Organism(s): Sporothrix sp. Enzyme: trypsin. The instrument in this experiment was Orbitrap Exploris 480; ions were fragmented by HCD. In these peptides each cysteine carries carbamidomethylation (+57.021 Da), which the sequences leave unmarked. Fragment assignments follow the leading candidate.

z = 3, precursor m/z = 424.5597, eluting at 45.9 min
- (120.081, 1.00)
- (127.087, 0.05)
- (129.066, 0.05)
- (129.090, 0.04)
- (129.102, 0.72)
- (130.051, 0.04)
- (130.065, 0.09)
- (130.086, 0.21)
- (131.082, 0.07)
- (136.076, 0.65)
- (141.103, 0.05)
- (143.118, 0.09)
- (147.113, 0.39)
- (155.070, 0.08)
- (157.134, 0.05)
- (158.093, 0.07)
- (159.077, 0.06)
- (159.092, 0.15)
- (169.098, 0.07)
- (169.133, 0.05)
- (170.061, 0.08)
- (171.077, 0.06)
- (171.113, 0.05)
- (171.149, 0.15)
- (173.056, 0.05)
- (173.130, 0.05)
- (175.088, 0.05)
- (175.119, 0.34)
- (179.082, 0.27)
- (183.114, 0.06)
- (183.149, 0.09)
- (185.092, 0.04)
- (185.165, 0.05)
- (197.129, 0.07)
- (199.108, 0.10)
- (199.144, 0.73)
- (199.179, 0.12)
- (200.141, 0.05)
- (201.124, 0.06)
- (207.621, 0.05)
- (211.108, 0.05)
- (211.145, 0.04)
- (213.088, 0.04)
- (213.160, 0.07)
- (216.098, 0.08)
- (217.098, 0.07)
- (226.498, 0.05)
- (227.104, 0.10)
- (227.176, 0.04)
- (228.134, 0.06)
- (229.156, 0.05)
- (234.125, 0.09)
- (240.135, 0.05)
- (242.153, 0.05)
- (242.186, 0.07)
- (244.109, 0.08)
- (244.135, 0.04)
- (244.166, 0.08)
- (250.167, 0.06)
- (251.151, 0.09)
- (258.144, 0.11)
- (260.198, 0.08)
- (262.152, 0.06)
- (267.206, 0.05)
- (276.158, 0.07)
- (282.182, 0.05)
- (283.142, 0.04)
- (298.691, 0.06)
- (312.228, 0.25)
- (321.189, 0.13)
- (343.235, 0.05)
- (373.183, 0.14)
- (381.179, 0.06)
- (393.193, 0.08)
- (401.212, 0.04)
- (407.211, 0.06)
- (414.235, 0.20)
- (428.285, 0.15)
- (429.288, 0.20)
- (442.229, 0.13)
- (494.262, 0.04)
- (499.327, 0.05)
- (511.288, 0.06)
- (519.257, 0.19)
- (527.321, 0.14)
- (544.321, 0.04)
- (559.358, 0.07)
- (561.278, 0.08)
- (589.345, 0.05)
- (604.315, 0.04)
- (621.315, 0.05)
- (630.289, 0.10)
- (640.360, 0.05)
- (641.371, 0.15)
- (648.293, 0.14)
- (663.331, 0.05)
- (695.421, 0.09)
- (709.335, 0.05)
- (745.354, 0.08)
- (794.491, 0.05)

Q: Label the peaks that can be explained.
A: 129.102 y1-H2O, 130.086 y1-NH3, 141.103 b3-H2O²⁺, 147.113 y1, 159.092 Imm-W, 199.108 b4-NH3²⁺, 207.621 b4²⁺, 242.186 b2, 258.144 y2-H2O, 276.158 y2, 282.182 b3-NH3, 373.183 y6²⁺, 414.235 b4, 499.327 a5, 519.257 y4, 527.321 b5, 630.289 y5-H2O, 648.293 y5, 745.354 y6

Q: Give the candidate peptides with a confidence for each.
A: LKGDLPEGWEK (99%)

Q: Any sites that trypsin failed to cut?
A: 1 missed, following K2.

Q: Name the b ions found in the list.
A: b2, b4 and b5.